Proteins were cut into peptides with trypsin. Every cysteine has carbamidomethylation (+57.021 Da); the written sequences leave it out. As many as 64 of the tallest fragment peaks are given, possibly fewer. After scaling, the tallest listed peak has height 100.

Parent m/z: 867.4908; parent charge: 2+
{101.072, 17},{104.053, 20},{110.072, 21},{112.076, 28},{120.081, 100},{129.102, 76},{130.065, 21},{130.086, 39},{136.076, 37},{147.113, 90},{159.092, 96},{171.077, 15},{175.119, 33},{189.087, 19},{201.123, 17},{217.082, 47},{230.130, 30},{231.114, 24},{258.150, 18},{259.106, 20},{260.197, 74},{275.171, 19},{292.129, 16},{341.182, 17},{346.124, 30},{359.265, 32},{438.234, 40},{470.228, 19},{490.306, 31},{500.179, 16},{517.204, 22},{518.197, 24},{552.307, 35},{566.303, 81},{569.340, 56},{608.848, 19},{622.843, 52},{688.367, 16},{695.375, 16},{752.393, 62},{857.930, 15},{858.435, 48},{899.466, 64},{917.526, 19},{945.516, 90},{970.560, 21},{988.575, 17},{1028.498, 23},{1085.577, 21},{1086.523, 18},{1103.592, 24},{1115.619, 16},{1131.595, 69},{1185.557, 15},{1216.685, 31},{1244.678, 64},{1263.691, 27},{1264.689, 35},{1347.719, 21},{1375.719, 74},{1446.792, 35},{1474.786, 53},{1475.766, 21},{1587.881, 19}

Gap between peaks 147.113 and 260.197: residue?
The interval measures 113.084 and matches leucine or isoleucine (L/I), residue mass 113.084.

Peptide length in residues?
A total of 14 residues.

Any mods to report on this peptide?
No modifications to list.

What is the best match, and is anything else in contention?
LRALDFTQWLMVLK [firm]

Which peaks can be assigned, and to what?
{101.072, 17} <immonium Q>,{104.053, 20} <immonium M>,{110.072, 21} <?>,{112.076, 28} <?>,{120.081, 100} <immonium F>,{129.102, 76} <y1-H2O>,{130.065, 21} <?>,{130.086, 39} <y1-NH3>,{136.076, 37} <?>,{147.113, 90} <y1>,{159.092, 96} <immonium W>,{171.077, 15} <?>,{175.119, 33} <?>,{189.087, 19} <?>,{201.123, 17} <?>,{217.082, 47} <?>,{230.130, 30} <?>,{231.114, 24} <internal MV>,{258.150, 18} <?>,{259.106, 20} <?>,{260.197, 74} <y2>,{275.171, 19} <?>,{292.129, 16} <?>,{341.182, 17} <?>,{346.124, 30} <?>,{359.265, 32} <y3>,{438.234, 40} <?>,{470.228, 19} <?>,{490.306, 31} <y4>,{500.179, 16} <?>,{517.204, 22} <?>,{518.197, 24} <?>,{552.307, 35} <?>,{566.303, 81} <b9^2>,{569.340, 56} <b5>,{608.848, 19} <?>,{622.843, 52} <b10^2>,{688.367, 16} <b11^2>,{695.375, 16} <?>,{752.393, 62} <?>,{857.930, 15} <?>,{858.435, 48} <?>,{899.466, 64} <?>,{917.526, 19} <y7>,{945.516, 90} <b8>,{970.560, 21} <?>,{988.575, 17} <?>,{1028.498, 23} <?>,{1085.577, 21} <?>,{1086.523, 18} <?>,{1103.592, 24} <a9>,{1115.619, 16} <?>,{1131.595, 69} <b9>,{1185.557, 15} <?>,{1216.685, 31} <a10>,{1244.678, 64} <b10>,{1263.691, 27} <?>,{1264.689, 35} <?>,{1347.719, 21} <a11>,{1375.719, 74} <b11>,{1446.792, 35} <y12-H2O>,{1474.786, 53} <b12>,{1475.766, 21} <?>,{1587.881, 19} <b13>

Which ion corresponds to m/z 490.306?
The signal at m/z 490.306 corresponds to y4, namely the last 4 residues (MVLK), charge 1+.